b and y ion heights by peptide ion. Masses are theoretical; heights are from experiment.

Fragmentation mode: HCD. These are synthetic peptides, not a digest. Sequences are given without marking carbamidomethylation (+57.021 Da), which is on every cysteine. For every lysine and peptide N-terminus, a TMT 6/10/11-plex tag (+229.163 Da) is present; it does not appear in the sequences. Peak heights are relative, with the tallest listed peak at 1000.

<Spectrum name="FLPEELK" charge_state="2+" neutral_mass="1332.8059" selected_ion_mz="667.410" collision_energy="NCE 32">
<peaks>
<ion mz="376.276" intensity="170" ion="y1"/>
<ion mz="377.239" intensity="680" ion="b1"/>
<ion mz="422.753" intensity="30" ion="y5++"/>
<ion mz="479.295" intensity="20" ion="y6++"/>
<ion mz="489.360" intensity="150" ion="y2"/>
<ion mz="490.323" intensity="1000" ion="b2"/>
<ion mz="618.402" intensity="120" ion="y3"/>
<ion mz="716.418" intensity="40" ion="b4"/>
<ion mz="747.445" intensity="40" ion="y4"/>
<ion mz="844.498" intensity="930" ion="y5"/>
<ion mz="957.582" intensity="90" ion="y6"/>
</peaks>
</Spectrum>

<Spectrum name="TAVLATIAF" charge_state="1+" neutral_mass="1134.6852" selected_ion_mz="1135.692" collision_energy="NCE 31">
<peaks>
<ion mz="331.218" intensity="130" ion="b1"/>
<ion mz="402.255" intensity="460" ion="b2"/>
<ion mz="501.323" intensity="1000" ion="b3"/>
<ion mz="614.407" intensity="950" ion="b4"/>
<ion mz="685.445" intensity="870" ion="b5"/>
<ion mz="786.492" intensity="870" ion="b6"/>
<ion mz="899.576" intensity="210" ion="b7"/>
<ion mz="970.613" intensity="220" ion="b8"/>
</peaks>
</Spectrum>

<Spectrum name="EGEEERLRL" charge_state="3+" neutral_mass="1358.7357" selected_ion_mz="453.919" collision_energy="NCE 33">
<peaks>
<ion mz="132.102" intensity="40" ion="y1"/>
<ion mz="279.198" intensity="150" ion="y4++"/>
<ion mz="288.203" intensity="80" ion="y2"/>
<ion mz="343.719" intensity="1000" ion="y5++"/>
<ion mz="359.213" intensity="90" ion="b1"/>
<ion mz="401.287" intensity="130" ion="y3"/>
<ion mz="408.240" intensity="230" ion="y6++"/>
<ion mz="480.235" intensity="90" ion="b6++"/>
<ion mz="501.272" intensity="100" ion="y8++"/>
<ion mz="536.777" intensity="40" ion="b7++"/>
<ion mz="545.277" intensity="440" ion="b3"/>
<ion mz="674.319" intensity="290" ion="b4"/>
<ion mz="803.362" intensity="30" ion="b5"/>
</peaks>
</Spectrum>

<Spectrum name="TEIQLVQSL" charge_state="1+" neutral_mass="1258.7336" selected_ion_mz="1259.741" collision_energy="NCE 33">
<peaks>
<ion mz="331.218" intensity="80" ion="b1"/>
<ion mz="347.193" intensity="10" ion="y3"/>
<ion mz="460.260" intensity="480" ion="b2"/>
<ion mz="573.345" intensity="410" ion="b3"/>
<ion mz="701.403" intensity="1000" ion="b4"/>
<ion mz="814.487" intensity="940" ion="b5"/>
<ion mz="913.556" intensity="630" ion="b6"/>
<ion mz="1041.614" intensity="260" ion="b7"/>
<ion mz="1128.646" intensity="90" ion="b8"/>
</peaks>
</Spectrum>